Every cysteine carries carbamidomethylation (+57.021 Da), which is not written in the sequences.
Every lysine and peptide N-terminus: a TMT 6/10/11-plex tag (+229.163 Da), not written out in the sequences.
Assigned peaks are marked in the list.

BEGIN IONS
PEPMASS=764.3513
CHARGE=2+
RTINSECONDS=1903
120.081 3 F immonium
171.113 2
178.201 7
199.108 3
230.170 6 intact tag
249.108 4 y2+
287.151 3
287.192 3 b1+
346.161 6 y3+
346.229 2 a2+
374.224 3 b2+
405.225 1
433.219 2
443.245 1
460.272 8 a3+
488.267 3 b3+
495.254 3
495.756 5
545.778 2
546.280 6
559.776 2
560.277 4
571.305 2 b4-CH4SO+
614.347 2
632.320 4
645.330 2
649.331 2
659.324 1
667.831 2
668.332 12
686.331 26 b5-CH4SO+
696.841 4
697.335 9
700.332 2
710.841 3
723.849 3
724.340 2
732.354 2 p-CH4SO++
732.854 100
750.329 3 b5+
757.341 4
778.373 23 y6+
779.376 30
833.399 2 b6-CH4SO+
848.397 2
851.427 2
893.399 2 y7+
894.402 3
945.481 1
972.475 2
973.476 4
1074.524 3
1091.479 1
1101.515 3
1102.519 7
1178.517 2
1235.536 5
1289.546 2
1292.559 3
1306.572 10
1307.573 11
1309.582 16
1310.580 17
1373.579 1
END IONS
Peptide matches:
#1 GSNM[+15.9949]DFREPTE: leaning
Measured neutral mass: 1526.688 Da

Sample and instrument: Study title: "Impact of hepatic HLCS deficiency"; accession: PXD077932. The material is from Mus musculus. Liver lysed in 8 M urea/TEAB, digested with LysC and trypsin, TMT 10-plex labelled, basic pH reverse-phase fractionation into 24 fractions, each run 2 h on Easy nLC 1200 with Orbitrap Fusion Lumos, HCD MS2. Sample conditions: run type: fraction series; material: liver; genotype: Hlcs floxed; time: 24 h fasted; tmt mix: eGFP-injected control and iCre-injected Hlcs liver knockout; fraction: 15. The proteins had been digested by trypsin. Peptides were fragmented with HCD and the spectra were recorded on Orbitrap Fusion Lumos.